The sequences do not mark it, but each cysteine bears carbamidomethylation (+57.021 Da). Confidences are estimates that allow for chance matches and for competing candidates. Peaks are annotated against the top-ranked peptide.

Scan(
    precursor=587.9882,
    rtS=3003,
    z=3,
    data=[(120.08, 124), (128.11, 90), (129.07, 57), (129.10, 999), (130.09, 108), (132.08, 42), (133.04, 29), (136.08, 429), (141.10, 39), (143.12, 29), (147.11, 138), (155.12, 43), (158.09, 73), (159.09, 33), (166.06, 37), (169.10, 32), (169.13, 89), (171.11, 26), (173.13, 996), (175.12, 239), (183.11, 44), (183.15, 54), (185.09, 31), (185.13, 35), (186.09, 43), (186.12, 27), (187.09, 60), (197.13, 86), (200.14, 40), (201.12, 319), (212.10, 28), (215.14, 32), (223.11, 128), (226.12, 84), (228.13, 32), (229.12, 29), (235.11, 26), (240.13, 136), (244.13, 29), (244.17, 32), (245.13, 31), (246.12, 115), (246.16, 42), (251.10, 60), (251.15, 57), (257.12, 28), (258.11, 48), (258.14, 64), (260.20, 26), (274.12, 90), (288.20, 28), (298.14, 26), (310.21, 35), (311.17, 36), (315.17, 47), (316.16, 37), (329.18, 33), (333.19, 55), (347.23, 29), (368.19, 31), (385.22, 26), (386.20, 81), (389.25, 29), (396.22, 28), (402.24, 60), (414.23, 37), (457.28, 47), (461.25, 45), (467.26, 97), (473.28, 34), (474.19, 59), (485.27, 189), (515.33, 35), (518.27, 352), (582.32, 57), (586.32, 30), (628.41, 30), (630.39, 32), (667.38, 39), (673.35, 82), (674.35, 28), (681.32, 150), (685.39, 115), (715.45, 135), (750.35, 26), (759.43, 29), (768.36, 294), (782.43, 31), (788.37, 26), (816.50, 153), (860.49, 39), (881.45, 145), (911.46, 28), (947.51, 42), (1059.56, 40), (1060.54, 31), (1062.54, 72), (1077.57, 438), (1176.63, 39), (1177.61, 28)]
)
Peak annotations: 175.12 -> y1 +R | 333.19 -> y3 +AS | 461.25 -> y4 +Q | 518.27 -> y5 +G | 681.32 -> y6 +Y | 768.36 -> y7 +S | 881.45 -> y8 +L | 1077.57 -> y10 +PV | 1176.63 -> y11 +V | 201.12 -> b2 +TV | 329.18 -> b4 +AG | 586.32 -> b6 +EK | 685.39 -> b7 +V | 782.43 -> b8 +P | 158.09 -> y1-NH3 | 245.13 -> y2-NH3 | 316.16 -> y3-NH3 | 750.35 -> y7-H2O | 1059.56 -> y10-H2O | 1060.54 -> y10-NH3 | 183.11 -> b2-H2O | 311.17 -> b4-H2O | 667.38 -> b7-H2O | 173.13 -> a2 | 244.17 -> a3 | 129.07 -> int. AG | 143.12 -> int. VA-CO | 169.13 -> int. VP-CO | 171.11 -> int. VA | 186.09 -> int. GQ | 197.13 -> int. VP | 223.11 -> int. SY-CO | 228.13 -> int. VAG | 240.13 -> int. EK-H2O | 251.10 -> int. SY | 257.12 -> int. GQA | 258.11 -> int. AGE | 258.14 -> int. EK | 310.21 -> int. PVL | 315.17 -> int. GEK | 386.20 -> int. AGEK | 414.23 -> int. GEKV | 136.08 -> Imm-Y
Putative peptide: TVAGEKVPVLSYGQASR
Assignment confidence: 98%
Close rivals: none in contention
PTMs: none; Chemical formula: C77H128N22O25; Calculated mass: 1760.9421 Da; Error: +0.4 ppm; Explained intensity: 56%; Protein: Serine protease (TDE_1728, Q73LY4); Protein's organism: Treponema denticola; Precursor neutral mass: 1760.943 Da

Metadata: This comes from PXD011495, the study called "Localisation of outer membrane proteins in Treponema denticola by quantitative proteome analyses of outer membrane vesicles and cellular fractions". The origin of the sample is Treponema denticola ATCC 35405. Recorded for this sample: strain: ATCC 35405. The sample was digested using trypsin. Run on Q Exactive.